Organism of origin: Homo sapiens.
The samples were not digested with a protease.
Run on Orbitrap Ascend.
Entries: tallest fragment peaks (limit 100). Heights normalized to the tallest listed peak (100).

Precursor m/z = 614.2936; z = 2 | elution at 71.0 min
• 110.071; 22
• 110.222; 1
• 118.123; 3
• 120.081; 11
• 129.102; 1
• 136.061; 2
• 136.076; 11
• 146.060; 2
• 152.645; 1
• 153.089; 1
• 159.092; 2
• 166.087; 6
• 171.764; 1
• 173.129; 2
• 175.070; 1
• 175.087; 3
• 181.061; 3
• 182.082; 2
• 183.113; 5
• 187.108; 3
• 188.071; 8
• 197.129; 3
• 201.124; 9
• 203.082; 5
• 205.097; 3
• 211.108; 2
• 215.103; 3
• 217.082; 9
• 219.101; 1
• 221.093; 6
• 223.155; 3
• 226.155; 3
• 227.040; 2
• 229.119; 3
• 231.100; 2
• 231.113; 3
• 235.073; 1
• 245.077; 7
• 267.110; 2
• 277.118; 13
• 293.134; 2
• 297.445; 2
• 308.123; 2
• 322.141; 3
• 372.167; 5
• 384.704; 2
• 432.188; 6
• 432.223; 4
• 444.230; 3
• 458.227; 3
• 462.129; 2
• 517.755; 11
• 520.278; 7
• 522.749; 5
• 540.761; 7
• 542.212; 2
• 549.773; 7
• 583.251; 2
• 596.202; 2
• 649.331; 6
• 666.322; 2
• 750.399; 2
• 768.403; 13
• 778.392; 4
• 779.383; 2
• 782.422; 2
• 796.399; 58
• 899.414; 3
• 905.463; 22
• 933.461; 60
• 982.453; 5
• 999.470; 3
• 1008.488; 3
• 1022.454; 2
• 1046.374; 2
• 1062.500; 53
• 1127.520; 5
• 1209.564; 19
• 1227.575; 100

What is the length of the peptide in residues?
A total of 9 residues.

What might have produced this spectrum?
{"EVRTYFHEF": 0.99}

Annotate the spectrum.
* 110.07 = imm(H)
* 120.08 = imm(F)
* 136.08 = imm(Y)
* 166.09 = y(1)
* 201.12 = a(2)
* 211.11 = b(2)-H2O
* 229.12 = b(2)
* 267.11 = internal HE
* 277.12 = y(2)-H2O
* 432.19 = y(3)
* 458.23 = b(7)-H2O++
* 522.75 = b(8)-H2O++
* 549.77 = y(8)++
* 649.33 = b(5)
* 768.40 = a(6)
* 778.39 = b(6)-H2O
* 796.40 = b(6)
* 905.46 = a(7)
* 933.46 = b(7)
* 999.47 = y(7)
* 1062.50 = b(8)
* 1227.58 = precursor

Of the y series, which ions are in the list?
y1, y3, y7 and y8.

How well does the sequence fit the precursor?
Calc. m/z 614.2933, error +0.5 ppm.

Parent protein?
Neurolysin, mitochondrial (NLN, Q9BYT8), residues 491 to 499.